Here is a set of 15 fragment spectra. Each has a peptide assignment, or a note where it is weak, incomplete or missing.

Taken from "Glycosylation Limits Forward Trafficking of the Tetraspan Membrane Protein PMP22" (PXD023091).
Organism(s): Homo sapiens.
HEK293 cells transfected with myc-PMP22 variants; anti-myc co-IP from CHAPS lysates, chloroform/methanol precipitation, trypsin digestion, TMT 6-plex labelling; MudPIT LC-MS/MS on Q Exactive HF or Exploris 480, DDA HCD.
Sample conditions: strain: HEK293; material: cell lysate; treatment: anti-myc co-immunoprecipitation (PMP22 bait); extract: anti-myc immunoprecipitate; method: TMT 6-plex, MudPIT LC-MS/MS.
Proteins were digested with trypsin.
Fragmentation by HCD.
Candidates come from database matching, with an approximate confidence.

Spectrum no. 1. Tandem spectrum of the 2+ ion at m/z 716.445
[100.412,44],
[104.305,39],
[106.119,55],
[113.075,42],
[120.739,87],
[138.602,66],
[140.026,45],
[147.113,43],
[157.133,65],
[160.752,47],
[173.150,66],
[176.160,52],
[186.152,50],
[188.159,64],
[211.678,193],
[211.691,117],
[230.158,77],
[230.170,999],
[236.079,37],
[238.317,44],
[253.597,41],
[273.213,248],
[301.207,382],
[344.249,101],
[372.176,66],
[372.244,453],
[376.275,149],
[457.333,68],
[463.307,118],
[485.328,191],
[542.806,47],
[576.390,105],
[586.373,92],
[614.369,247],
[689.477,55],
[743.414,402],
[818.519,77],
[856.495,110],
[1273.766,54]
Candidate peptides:
1. (+229.16)-AALQ(+0.98)ELLSK(+229.16) (99%)
Peaks accounted for:
* 376.275 = y1+
* 463.307 = y2+
* 576.390 = y3+
* 689.477 = y4+
* 818.519 = y5+
* 301.207 = b1+
* 372.244 = b2+
* 485.328 = b3+
* 614.369 = b4+
* 743.414 = b5+
* 856.495 = b6+
* 273.213 = a1+
* 344.249 = a2+
* 457.333 = a3+
* 586.373 = a4+
* 372.176 = int LQ(+0.98)E
* 230.170 = cleaved tag

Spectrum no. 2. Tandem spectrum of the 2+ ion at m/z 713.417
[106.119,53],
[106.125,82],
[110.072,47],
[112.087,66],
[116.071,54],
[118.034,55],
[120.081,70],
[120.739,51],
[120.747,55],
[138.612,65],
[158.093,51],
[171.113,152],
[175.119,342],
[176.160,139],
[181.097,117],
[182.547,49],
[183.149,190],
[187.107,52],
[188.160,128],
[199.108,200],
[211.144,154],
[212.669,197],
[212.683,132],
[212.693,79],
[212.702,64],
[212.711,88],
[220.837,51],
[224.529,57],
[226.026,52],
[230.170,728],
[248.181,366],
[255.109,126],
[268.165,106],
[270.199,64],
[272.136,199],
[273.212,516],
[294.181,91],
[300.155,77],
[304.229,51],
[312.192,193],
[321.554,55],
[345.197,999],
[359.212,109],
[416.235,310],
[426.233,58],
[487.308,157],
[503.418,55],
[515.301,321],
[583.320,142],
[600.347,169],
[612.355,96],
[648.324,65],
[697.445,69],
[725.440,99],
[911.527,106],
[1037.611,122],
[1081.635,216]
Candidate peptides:
1. (+229.16)-N(+0.98)AVPITPTLNR (99%)
Peaks accounted for:
* 175.119 = y1+
* 600.347 = y5+
* 911.527 = y8+
* 1081.635 = y10+
* 345.197 = b1+
* 416.235 = b2+
* 515.301 = b3+
* 612.355 = b4+
* 725.440 = b5+
* 158.093 = y1-NH3+
* 272.136 = y2-NH3+
* 583.320 = y5-NH3+
* 487.308 = a3+
* 697.445 = a5+
* 268.165 = int AVP
* 294.181 = int PIT-H2O
* 300.155 = int TPT
* 312.192 = int PIT
* 426.233 = int PTLN
* 112.087 = imm R-NH3
* 230.170 = cleaved tag

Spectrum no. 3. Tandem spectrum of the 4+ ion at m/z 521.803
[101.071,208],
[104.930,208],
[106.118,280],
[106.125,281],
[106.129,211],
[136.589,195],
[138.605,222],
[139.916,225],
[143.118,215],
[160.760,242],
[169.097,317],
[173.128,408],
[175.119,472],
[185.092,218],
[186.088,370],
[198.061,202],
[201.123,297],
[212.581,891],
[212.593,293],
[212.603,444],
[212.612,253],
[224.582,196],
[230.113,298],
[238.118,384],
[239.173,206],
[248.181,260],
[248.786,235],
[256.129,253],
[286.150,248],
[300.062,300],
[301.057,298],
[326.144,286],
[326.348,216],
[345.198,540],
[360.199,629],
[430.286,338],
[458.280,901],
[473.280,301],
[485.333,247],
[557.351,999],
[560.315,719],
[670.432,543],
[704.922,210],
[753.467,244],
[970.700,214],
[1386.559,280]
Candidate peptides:
1. (+229.16)-DIVLTQSPASLAVSLGQR (85%)
Peaks accounted for:
* 175.119 = y1+
* 360.199 = y3+
* 473.280 = y4+
* 560.315 = y5+
* 345.198 = b1+
* 458.280 = b2+
* 557.351 = b3+
* 670.432 = b4+
* 286.150 = y2-NH3+
* 753.467 = b5-H2O+
* 430.286 = a2+
* 238.118 = int SPA-H2O
* 256.129 = int SPA
* 101.071 = imm Q

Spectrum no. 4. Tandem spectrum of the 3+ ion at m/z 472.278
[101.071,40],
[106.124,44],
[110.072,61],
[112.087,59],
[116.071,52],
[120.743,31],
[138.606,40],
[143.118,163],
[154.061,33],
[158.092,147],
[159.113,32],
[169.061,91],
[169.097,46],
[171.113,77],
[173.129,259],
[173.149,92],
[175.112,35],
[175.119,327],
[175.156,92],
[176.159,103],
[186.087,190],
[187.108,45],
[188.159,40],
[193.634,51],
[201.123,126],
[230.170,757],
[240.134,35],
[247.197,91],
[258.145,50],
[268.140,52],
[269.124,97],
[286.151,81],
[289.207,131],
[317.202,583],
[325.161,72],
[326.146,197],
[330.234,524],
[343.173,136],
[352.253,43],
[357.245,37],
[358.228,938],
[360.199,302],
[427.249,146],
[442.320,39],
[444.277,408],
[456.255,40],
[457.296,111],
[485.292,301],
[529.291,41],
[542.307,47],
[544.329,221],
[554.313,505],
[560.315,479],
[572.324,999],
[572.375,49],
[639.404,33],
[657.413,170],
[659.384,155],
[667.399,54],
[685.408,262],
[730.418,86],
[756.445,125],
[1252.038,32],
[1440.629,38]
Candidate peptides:
1. (+229.16)-SPASLAVSLGQR (99%)
Peaks accounted for:
* 175.119 = y1+
* 360.199 = y3+
* 560.315 = y5+
* 659.384 = y6+
* 730.418 = y7+
* 317.202 = b1+
* 485.292 = b3+
* 572.324 = b4+
* 685.408 = b5+
* 756.445 = b6+
* 158.092 = y1-NH3+
* 286.151 = y2-NH3+
* 343.173 = y3-NH3+
* 456.255 = y4-NH3+
* 542.307 = y5-H2O+
* 554.313 = b4-H2O+
* 667.399 = b5-H2O+
* 289.207 = a1+
* 457.296 = a3+
* 544.329 = a4+
* 657.413 = a5+
* 143.118 = int AV-CO
* 159.113 = int VS-CO
* 169.097 = int PA
* 171.113 = int AV
* 173.129 = int SL-CO
* 186.087 = int GQ
* 187.108 = int VS
* 201.123 = int SL
* 240.134 = int AVS-H2O
* 258.145 = int AVS
* 101.071 = imm Q
* 112.087 = imm R-NH3
* 230.170 = cleaved tag

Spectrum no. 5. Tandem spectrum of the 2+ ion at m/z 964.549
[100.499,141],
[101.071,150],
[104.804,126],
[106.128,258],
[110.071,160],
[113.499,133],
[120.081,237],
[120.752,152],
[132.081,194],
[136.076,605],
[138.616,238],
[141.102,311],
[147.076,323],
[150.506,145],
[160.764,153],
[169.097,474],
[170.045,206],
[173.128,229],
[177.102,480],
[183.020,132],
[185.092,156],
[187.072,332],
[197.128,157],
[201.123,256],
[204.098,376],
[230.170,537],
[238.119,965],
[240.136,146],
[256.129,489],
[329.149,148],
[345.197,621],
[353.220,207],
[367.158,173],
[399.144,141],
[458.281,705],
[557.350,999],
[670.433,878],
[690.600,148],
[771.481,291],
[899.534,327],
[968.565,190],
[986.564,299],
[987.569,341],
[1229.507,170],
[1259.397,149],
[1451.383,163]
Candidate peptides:
1. (+229.16)-DIVLTQSPASLAVSLGQ (99%)
Peaks accounted for:
* 147.076 = y1+
* 204.098 = y2+
* 345.197 = b1+
* 458.281 = b2+
* 557.350 = b3+
* 670.433 = b4+
* 771.481 = b5+
* 899.534 = b6+
* 986.564 = b7+
* 187.072 = y2-NH3+
* 968.565 = b7-H2O+
* 238.119 = int SPA-H2O
* 256.129 = int SPA
* 101.071 = imm Q
* 230.170 = cleaved tag
* 987.569 = b7+ iso1

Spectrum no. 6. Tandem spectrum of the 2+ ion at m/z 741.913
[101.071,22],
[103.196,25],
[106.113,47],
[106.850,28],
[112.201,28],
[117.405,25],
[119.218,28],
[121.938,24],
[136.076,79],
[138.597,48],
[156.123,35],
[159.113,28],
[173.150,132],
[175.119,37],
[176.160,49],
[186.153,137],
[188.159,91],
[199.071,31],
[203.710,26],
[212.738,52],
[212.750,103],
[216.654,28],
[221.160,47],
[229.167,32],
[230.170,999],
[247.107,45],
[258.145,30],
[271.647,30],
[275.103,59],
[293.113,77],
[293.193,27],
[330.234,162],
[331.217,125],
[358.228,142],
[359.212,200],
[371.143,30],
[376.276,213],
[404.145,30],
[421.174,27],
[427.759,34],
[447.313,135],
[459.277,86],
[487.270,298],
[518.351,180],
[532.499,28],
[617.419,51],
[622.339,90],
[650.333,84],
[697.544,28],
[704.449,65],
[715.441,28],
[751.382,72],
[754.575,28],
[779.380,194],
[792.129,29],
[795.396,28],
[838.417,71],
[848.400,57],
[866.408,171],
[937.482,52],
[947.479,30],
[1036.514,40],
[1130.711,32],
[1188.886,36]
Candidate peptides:
1. (+229.16)-Q(+0.98)QYESVAAK(+229.16) (60%)
2. (+229.16)-QQ(+0.98)YESVAAK(+229.16) (40%)
These differ only in where the modification sits.
Peaks accounted for (best match):
* 376.276 = y1+
* 447.313 = y2+
* 518.351 = y3+
* 617.419 = y4+
* 704.449 = y5+
* 359.212 = b1+
* 487.270 = b2+
* 650.333 = b3+
* 779.380 = b4+
* 866.408 = b5+
* 1036.514 = b7+
* 848.400 = b5-H2O+
* 331.217 = a1+
* 459.277 = a2+
* 622.339 = a3+
* 751.382 = a4+
* 838.417 = a5+
* 258.145 = int SVA
* 421.174 = int QYE
* 101.071 = imm Q
* 136.076 = imm Y
* 230.170 = cleaved tag

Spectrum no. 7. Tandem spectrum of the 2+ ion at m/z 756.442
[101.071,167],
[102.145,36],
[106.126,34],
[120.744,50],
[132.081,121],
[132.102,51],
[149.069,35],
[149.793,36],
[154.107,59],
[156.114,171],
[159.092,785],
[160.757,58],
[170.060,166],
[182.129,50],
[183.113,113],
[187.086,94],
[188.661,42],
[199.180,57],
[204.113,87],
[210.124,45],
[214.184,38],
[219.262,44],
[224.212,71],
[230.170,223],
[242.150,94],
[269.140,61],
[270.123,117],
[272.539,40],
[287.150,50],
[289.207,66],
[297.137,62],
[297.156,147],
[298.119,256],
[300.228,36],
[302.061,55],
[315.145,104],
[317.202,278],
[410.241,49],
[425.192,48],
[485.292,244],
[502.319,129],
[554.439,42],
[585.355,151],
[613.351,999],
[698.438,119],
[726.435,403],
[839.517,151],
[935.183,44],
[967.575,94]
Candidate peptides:
1. (+229.16)-SPAQILQWQVL (99%)
Peaks accounted for:
* 132.102 = y1+
* 317.202 = b1+
* 485.292 = b3+
* 613.351 = b4+
* 726.435 = b5+
* 839.517 = b6+
* 967.575 = b7+
* 289.207 = a1+
* 585.355 = a4+
* 698.438 = a5+
* 242.150 = int QI
* 287.150 = int QW-CO
* 297.156 = int PAQ
* 315.145 = int QW
* 410.241 = int PAQI
* 101.071 = imm Q
* 159.092 = imm W
* 230.170 = cleaved tag

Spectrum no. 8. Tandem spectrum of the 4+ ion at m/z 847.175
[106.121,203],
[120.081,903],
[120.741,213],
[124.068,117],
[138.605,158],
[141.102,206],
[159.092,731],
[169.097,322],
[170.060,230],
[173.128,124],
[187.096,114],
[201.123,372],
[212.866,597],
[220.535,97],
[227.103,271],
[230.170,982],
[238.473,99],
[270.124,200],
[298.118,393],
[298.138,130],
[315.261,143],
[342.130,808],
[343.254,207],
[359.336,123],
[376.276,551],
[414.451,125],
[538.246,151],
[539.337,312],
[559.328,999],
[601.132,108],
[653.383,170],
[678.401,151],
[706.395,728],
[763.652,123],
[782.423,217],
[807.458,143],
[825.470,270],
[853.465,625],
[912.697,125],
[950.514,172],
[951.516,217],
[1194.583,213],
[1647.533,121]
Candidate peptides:
1. (+229.16)-ITDFFPEDITVEWQWNGQPAENYK(+229.16) (90%)
Peaks accounted for:
* 376.276 = y1+
* 539.337 = y2+
* 653.383 = y3+
* 782.423 = y4+
* 343.254 = b1+
* 559.328 = b3+
* 706.395 = b4+
* 853.465 = b5+
* 950.514 = b6+
* 1194.583 = b8+
* 315.261 = a1+
* 678.401 = a4+
* 825.470 = a5+
* 141.102 = int PA-CO
* 169.097 = int PA
* 173.128 = int TV-CO
* 201.123 = int TV
* 227.103 = int PE
* 298.138 = int PAE
* 342.130 = int PED
* 120.081 = imm F
* 159.092 = imm W
* 230.170 = cleaved tag

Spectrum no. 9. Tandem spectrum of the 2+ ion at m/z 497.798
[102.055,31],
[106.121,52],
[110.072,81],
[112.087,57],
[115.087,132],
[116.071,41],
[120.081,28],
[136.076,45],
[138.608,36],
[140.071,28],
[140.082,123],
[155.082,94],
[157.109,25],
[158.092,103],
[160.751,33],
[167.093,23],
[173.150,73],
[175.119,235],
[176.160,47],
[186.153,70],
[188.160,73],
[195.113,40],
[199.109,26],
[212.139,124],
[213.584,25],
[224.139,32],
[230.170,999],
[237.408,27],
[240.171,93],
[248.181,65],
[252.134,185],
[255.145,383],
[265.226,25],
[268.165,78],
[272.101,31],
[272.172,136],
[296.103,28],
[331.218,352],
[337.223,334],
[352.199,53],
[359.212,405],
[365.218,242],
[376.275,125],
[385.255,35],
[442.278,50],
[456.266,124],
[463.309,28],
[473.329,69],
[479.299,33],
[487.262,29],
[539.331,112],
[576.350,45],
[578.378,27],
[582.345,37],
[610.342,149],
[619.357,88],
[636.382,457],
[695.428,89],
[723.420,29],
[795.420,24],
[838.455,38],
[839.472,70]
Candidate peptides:
1. (+229.16)-EPPGLPR (99%)
Peaks accounted for:
* 175.119 = y1+
* 272.172 = y2+
* 385.255 = y3+
* 442.278 = y4+
* 539.331 = y5+
* 636.382 = y6+
* 359.212 = b1+
* 456.266 = b2+
* 610.342 = b4+
* 723.420 = b5+
* 157.109 = y1-H2O+
* 158.092 = y1-NH3+
* 255.145 = y2-NH3+
* 619.357 = y6-NH3+
* 331.218 = a1+
* 582.345 = a4+
* 695.428 = a5+
* 252.134 = int PPG
* 268.165 = int PGL
* 365.218 = int PPGL
* 102.055 = imm E
* 112.087 = imm R-NH3
* 230.170 = cleaved tag

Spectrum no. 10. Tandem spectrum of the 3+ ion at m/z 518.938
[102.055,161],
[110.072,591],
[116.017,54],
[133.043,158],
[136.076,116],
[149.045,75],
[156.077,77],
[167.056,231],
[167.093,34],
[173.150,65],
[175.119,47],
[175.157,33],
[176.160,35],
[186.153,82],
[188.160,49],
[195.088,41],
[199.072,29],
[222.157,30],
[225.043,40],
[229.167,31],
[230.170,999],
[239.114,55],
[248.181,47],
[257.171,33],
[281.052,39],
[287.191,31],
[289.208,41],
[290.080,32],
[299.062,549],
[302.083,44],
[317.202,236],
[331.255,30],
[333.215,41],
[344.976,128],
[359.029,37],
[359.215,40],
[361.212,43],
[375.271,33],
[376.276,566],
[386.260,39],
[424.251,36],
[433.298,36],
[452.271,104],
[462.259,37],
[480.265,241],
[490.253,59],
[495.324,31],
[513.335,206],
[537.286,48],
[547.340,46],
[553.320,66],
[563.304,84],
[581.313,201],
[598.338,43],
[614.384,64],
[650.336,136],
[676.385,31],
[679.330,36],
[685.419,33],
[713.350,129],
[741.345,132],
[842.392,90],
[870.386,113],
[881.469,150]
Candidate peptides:
1. (+229.16)-SYTC(+57.02)EATHK(+229.16) (99%)
Peaks accounted for:
* 376.276 = y1+
* 513.335 = y2+
* 257.171 = y2++
* 614.384 = y3+
* 685.419 = y4+
* 317.202 = b1+
* 480.265 = b2+
* 581.313 = b3+
* 741.345 = b4+
* 870.386 = b5+
* 495.324 = y2-H2O+
* 462.259 = b2-H2O+
* 563.304 = b3-H2O+
* 289.208 = a1+
* 452.271 = a2+
* 553.320 = a3+
* 713.350 = a4+
* 842.392 = a5+
* 102.055 = imm E
* 110.072 = imm H
* 133.043 = imm C(cam)
* 136.076 = imm Y
* 230.170 = cleaved tag

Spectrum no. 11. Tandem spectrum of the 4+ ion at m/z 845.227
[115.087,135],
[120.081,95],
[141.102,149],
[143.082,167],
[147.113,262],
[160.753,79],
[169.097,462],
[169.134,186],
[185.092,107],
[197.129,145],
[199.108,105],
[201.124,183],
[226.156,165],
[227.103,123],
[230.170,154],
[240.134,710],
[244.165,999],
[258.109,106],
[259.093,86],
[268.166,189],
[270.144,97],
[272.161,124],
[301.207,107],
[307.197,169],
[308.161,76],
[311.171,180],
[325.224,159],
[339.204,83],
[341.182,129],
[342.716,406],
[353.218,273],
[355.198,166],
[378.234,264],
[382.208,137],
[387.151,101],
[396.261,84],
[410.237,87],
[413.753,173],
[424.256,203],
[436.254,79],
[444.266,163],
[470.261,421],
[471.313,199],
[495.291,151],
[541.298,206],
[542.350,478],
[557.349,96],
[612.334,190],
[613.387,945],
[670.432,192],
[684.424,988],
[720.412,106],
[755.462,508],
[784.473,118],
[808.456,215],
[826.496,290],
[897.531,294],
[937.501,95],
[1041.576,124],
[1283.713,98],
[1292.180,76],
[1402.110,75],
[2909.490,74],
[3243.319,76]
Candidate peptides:
1. (+229.16)-AVVNAAIPAYHLRDLIK(+229.16)SM(+15.99)LHDDPSR via the M+1 peak (50%)
Peaks accounted for:
* 301.207 = b1+
* 613.387 = b4+
* 684.424 = b5+
* 755.462 = b6+
* 230.170 = cleaved tag

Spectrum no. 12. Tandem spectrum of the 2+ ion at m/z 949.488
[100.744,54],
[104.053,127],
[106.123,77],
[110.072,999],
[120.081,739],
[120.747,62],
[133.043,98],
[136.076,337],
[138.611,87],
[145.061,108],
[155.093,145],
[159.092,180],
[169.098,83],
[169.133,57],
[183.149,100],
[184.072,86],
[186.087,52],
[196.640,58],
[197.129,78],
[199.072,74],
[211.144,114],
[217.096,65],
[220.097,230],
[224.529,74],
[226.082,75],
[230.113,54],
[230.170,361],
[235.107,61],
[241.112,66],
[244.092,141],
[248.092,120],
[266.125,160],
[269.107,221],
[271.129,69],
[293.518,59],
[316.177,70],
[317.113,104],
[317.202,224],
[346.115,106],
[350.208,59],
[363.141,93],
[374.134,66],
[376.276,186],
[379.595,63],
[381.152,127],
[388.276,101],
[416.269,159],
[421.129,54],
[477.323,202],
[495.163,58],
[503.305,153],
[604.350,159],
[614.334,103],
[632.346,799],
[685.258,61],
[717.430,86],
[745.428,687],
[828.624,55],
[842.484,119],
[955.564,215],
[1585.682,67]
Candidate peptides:
1. (+229.16)-SVSELPIMHQDWLN (99%)
Peaks accounted for:
* 317.202 = b1+
* 416.269 = b2+
* 503.305 = b3+
* 632.346 = b4+
* 745.428 = b5+
* 842.484 = b6+
* 955.564 = b7+
* 614.334 = b4-H2O+
* 388.276 = a2+
* 604.350 = a4+
* 717.430 = a5+
* 183.149 = int LP-CO
* 211.144 = int LP
* 241.112 = int MH-CO
* 244.092 = int QD
* 266.125 = int HQ
* 269.107 = int MH
* 381.152 = int HQD
* 104.053 = imm M
* 110.072 = imm H
* 159.092 = imm W
* 230.170 = cleaved tag

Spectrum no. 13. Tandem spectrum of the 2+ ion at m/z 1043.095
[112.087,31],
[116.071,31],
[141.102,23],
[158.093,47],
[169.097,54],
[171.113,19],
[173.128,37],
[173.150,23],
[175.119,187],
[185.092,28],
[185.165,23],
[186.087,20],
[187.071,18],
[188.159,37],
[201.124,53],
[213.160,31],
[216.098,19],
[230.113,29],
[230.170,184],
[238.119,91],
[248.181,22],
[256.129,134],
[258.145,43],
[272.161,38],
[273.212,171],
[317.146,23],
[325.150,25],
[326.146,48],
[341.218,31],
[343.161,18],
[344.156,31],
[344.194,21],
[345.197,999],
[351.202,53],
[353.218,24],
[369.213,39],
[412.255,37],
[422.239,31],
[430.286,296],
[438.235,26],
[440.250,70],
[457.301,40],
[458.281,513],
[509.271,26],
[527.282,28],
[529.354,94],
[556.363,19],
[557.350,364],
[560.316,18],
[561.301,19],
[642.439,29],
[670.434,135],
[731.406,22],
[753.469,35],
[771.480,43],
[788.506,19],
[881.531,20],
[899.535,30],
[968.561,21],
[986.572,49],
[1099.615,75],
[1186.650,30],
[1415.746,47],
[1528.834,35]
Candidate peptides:
1. (+229.16)-DIVLTQSPASLAVSLGQ(+0.98)R (98%)
Peaks accounted for:
* 175.119 = y1+
* 561.301 = y5+
* 731.406 = y7+
* 1099.615 = y11+
* 1186.650 = y12+
* 1415.746 = y14+
* 1528.834 = y15+
* 345.197 = b1+
* 458.281 = b2+
* 557.350 = b3+
* 670.434 = b4+
* 771.480 = b5+
* 899.535 = b6+
* 986.572 = b7+
* 158.093 = y1-NH3+
* 344.156 = y3-NH3+
* 753.469 = b5-H2O+
* 881.531 = b6-H2O+
* 968.561 = b7-H2O+
* 430.286 = a2+
* 529.354 = a3+
* 642.439 = a4+
* 141.102 = int PA-CO
* 169.097 = int PA
* 171.113 = int AV
* 173.128 = int SL-CO
* 185.092 = int SP
* 185.165 = int IV-CO
* 187.071 = int GQ(+0.98)
* 201.124 = int SL
* 213.160 = int IV
* 216.098 = int QS
* 230.113 = int TQ
* 238.119 = int SPA-H2O
* 256.129 = int SPA
* 258.145 = int AVS
* 272.161 = int ASL
* 317.146 = int TQS
* 343.161 = int SPAS
* 369.213 = int PASL
* 440.250 = int PASLA
* 112.087 = imm R-NH3
* 230.170 = cleaved tag

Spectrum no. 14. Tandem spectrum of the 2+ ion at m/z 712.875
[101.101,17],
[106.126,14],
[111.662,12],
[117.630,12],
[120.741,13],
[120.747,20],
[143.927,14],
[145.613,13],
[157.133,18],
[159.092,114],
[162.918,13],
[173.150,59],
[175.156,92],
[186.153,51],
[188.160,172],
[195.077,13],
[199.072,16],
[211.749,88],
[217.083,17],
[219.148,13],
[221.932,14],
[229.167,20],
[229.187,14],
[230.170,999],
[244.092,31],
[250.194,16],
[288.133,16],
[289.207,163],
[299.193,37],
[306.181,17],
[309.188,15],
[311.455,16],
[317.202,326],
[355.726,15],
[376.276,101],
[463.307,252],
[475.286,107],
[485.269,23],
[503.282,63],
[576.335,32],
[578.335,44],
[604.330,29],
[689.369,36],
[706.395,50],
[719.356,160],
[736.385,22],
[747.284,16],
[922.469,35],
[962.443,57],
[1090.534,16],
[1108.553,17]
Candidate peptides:
1. (+229.16)-SWTDQDSK(+229.16) (99%)
Peaks accounted for:
* 376.276 = y1+
* 463.307 = y2+
* 578.335 = y3+
* 706.395 = y4+
* 922.469 = y6+
* 1108.553 = y7+
* 317.202 = b1+
* 503.282 = b2+
* 604.330 = b3+
* 719.356 = b4+
* 962.443 = b6+
* 689.369 = y4-NH3+
* 1090.534 = y7-H2O+
* 485.269 = b2-H2O+
* 289.207 = a1+
* 475.286 = a2+
* 576.335 = a3+
* 199.072 = int TD-H2O
* 217.083 = int TD
* 244.092 = int DQ
* 288.133 = int WT
* 159.092 = imm W
* 230.170 = cleaved tag

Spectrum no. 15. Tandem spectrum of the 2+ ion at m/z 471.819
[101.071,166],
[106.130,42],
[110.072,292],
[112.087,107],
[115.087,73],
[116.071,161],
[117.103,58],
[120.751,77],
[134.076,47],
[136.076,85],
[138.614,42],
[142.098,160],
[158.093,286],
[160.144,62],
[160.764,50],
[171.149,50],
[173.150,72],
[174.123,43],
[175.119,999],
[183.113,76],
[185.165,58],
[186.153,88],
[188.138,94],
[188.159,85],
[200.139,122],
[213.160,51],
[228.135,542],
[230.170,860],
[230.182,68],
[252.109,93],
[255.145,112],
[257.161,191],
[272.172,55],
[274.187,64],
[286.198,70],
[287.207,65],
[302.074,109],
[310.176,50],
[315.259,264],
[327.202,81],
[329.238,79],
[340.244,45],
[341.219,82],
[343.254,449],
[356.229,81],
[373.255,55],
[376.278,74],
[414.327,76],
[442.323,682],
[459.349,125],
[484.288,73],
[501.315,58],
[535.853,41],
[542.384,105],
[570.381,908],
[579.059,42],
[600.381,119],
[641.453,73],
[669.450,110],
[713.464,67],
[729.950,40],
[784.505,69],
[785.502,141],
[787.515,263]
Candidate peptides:
1. (+229.16)-IVGAVVR (95%)
Peaks accounted for:
* 175.119 = y1+
* 274.187 = y2+
* 373.255 = y3+
* 501.315 = y5+
* 600.381 = y6+
* 343.254 = b1+
* 442.323 = b2+
* 570.381 = b4+
* 669.450 = b5+
* 158.093 = y1-NH3+
* 257.161 = y2-NH3+
* 356.229 = y3-NH3+
* 484.288 = y5-NH3+
* 315.259 = a1+
* 414.327 = a2+
* 542.384 = a4+
* 641.453 = a5+
* 228.135 = int VGA
* 327.202 = int VGAV
* 112.087 = imm R-NH3
* 230.170 = cleaved tag